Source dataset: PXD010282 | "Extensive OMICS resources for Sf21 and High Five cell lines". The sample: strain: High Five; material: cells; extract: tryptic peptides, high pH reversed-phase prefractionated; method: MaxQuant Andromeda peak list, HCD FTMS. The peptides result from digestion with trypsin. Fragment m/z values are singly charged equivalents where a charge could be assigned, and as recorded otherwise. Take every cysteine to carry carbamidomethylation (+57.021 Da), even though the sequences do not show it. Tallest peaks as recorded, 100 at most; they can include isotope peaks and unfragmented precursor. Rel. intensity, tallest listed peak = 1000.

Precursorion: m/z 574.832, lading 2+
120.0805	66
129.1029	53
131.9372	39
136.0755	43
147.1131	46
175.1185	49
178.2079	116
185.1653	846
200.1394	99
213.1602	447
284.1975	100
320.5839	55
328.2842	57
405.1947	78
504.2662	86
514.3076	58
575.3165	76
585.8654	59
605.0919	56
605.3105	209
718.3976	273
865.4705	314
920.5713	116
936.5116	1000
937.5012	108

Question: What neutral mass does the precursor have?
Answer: A neutral mass of 1147.649 Da follows from (m/z − 1.00728) × 2.

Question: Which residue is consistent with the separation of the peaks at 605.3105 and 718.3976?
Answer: The difference is 113.0871, which corresponds to leucine or isoleucine (L/I), residue mass 113.0841.

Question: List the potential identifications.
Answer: LVAFLTVEEK
Posterior probability: 99%
Lower-ranked matches: nothing close

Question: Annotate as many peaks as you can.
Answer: imm F (120.0805), y1-H2O (129.1029), y1 (147.1131), a2 (185.1653), b2 (213.1602), b3 (284.1975), y3 (405.1947), y4 (504.2662), y5 (605.3105), y6 (718.3976), y7 (865.4705), y8 (936.5116)

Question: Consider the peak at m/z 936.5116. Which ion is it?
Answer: Identity of m/z 936.5116: y8 - the last 8 residues (AFLTVEEK), charge 1+.

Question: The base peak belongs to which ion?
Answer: The m/z 936.5116 peak is y8, meaning the last 8 residues (AFLTVEEK), charge 1+.

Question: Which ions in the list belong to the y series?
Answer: y1, y3, y4, y5, y6, y7 and y8.

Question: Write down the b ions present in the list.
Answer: b2 and b3.